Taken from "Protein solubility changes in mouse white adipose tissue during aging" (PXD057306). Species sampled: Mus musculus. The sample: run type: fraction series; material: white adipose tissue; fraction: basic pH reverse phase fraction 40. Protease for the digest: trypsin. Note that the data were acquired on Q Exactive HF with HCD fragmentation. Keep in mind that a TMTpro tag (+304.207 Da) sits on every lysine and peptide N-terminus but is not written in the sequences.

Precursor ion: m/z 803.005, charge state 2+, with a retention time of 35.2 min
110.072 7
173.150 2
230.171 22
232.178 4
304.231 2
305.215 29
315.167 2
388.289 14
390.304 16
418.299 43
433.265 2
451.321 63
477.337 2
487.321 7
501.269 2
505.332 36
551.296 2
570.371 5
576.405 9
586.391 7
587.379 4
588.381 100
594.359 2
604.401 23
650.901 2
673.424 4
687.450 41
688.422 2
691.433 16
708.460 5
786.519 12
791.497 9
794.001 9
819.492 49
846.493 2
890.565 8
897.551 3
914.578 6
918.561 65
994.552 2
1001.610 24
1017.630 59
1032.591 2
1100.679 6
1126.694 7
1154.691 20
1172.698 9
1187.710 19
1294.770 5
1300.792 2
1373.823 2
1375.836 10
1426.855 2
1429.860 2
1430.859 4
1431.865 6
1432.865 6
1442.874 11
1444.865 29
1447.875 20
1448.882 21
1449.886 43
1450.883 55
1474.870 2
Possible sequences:
#1 LSVSQVVHK	high
Formula: C60[13C]14H127N15[15N]4O19
Explained intensity: 70%
Bond coverage: 8 of 8
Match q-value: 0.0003
Neutral mass: 1603.995 Da
Residues whose order the peaks leave open: none
Annotated peaks: 588.381 y2; 918.561 b6; 451.321 y1; 1017.630 b7; 819.492 b5; 418.299 b1; 687.450 y3; 505.332 b2; 305.215 whole tag; 1001.610 y6; 604.401 b3; 1154.691 b8; 1187.710 y8; 390.304 a1; 691.433 b4; 786.519 y4; 791.497 a5; 794.001 precursor-H2O(2+); 576.405 a3; 890.565 a6; 110.072 immonium H; 487.321 b2-H2O; 586.391 b3-H2O; 1126.694 a8; 914.578 y5; 1100.679 y7; 570.371 y2-H2O; 673.424 b4-H2O; 897.551 y5-NH3; 315.167 internal VSQ; 477.337 a2; 594.359 y8(2+)